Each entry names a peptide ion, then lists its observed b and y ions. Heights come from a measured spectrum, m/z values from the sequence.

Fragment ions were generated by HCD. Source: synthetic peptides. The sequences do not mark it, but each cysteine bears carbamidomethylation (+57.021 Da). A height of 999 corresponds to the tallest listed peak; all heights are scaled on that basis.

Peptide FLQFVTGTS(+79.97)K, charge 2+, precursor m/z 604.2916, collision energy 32
1060.507 120 [y9]
947.423 120 [y8]
819.365 949 [y7]
672.296 549 [y6]
573.228 879 [y5]
536.287 160 [b4]
472.180 420 [y4]
415.159 60 [y3]
389.218 869 [b3]
314.111 130 [y2]
261.160 999 [b2]
147.113 150 [y1]

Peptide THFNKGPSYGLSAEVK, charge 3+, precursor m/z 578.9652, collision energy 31
1107.568 160 [y11]
1089.511 50 [b10]
1050.547 90 [y10]
953.494 200 [y9]
869.426 160 [b8]
866.462 390 [y8]
703.398 999 [y7]
685.342 210 [b6]
675.357 110 [y13++]
646.377 260 [y6]
628.320 200 [b5]
554.288 40 [y11++]
533.293 549 [y5]
525.777 100 [y10++]
516.749 70 [b9++]
446.261 70 [y4]
435.217 110 [b8++]
391.701 110 [b7++]
386.182 180 [b3]
375.224 50 [y3]
343.174 50 [b6++]
323.692 30 [y6++]
314.664 50 [b5++]
246.181 340 [y2]
239.114 539 [b2]
147.113 300 [y1]

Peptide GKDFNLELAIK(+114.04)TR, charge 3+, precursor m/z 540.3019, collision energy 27
1101.594 50 [b10]
1057.636 20 [y8]
988.510 300 [b9]
944.552 120 [y7]
917.473 270 [b8]
815.510 579 [y6]
804.389 509 [b7]
717.391 40 [y11++]
702.426 999 [y5]
675.346 270 [b6]
631.389 879 [y4]
586.343 20 [y9++]
562.262 100 [b5]
518.305 879 [y3]
494.759 50 [b9++]
472.780 20 [y7++]
459.240 60 [b8++]
448.219 40 [b4]
408.259 160 [y6++]
402.698 110 [b7++]
351.716 180 [y5++]
338.177 30 [b6++]
316.198 280 [y4++]
301.151 30 [b3]
276.167 220 [y2]
259.656 30 [y3++]
186.124 110 [b2]
175.119 80 [y1]

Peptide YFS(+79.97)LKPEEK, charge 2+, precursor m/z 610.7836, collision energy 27
1074.454 70 [b8]
1057.497 40 [y8]
945.412 160 [b7]
910.428 310 [y7]
743.430 280 [y6]
719.316 90 [b5]
630.346 300 [y5]
529.252 110 [y8++]
502.251 999 [y4]
478.137 130 [b3]
455.718 240 [y7++]
405.198 20 [y3]
311.139 300 [b2]
276.155 539 [y2]
147.113 220 [y1]

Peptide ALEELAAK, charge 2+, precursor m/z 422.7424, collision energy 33
773.440 110 [y7]
660.356 999 [y6]
556.298 20 [b5]
531.314 340 [y5]
443.214 150 [b4]
402.271 300 [y4]
387.224 20 [y7++]
314.171 90 [b3]
289.187 430 [y3]
218.150 400 [y2]
185.128 350 [b2]
147.113 290 [y1]

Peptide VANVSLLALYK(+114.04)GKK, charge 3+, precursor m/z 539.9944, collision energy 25
1234.752 30 [y10]
1147.720 10 [y9]
1034.636 40 [y8]
921.552 60 [y7]
850.515 40 [y6]
759.954 699 [y13++]
737.430 40 [y5]
724.435 999 [y12++]
667.414 180 [y11++]
617.880 300 [y10++]
574.367 50 [y4]
517.821 20 [y8++]
461.279 10 [y7++]
384.224 20 [b4]
332.229 20 [y3]
285.156 70 [b3]
171.113 160 [b2]
147.113 20 [y1]

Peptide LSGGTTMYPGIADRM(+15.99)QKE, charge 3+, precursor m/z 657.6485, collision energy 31
1454.677 40 [y12]
1323.636 130 [y11]
1160.573 849 [y10]
1063.520 100 [y9]
1006.499 30 [y8]
929.427 390 [y17++]
893.415 150 [y7]
885.911 490 [y16++]
857.400 130 [y15++]
848.395 40 [b16++]
828.890 110 [y14++]
822.377 90 [y6]
811.365 20 [b8]
778.366 280 [y13++]
727.842 240 [y12++]
707.350 110 [y5]
662.322 509 [y11++]
580.790 999 [y10++]
551.249 20 [y4]
532.264 60 [y9++]
503.753 20 [y8++]
447.211 20 [y7++]
416.214 30 [b5]
411.692 10 [y6++]
354.179 90 [y5++]
315.166 60 [b4]
276.155 130 [y2]
258.145 20 [b3]
201.123 619 [b2]
148.060 140 [y1]

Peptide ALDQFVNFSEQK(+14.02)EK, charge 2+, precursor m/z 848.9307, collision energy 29
1269.647 549 [y10]
1122.579 799 [y9]
1023.511 999 [y8]
909.468 340 [y7]
762.399 340 [y6]
756.870 759 [y12++]
699.357 509 [y11++]
674.351 120 [b6]
635.327 120 [y10++]
575.282 190 [b5]
546.325 140 [y4]
428.214 130 [b4]
418.266 140 [y3]
185.128 150 [b2]

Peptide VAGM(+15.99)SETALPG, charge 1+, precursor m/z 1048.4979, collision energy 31
876.413 460 [b9]
763.329 999 [b8]
692.292 310 [b7]
591.244 230 [b6]
462.202 130 [b5]
375.170 460 [b4]
286.176 160 [y3]
228.134 220 [b3]
173.092 210 [y2]